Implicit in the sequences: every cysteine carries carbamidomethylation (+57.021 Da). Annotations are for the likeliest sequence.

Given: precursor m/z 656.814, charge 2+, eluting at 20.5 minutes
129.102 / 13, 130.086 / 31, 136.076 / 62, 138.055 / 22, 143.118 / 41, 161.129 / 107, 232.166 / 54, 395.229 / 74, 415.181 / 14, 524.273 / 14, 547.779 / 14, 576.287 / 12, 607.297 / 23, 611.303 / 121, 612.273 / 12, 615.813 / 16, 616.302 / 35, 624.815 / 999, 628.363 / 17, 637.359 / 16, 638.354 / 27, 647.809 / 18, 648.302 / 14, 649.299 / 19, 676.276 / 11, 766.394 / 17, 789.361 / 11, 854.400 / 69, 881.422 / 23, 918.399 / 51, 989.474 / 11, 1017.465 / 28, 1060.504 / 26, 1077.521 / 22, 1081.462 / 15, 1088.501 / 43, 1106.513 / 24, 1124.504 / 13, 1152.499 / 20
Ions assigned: -
Top candidate: no reliable match
Measured neutral mass: 1311.613 Da

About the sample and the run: Sample details: organism: Metallosphaera javensis; material: whole cells; treatment: none (host monoculture). The digest was prepared with trypsin. Note that the data were acquired on Orbitrap Exploris 480 with HCD fragmentation.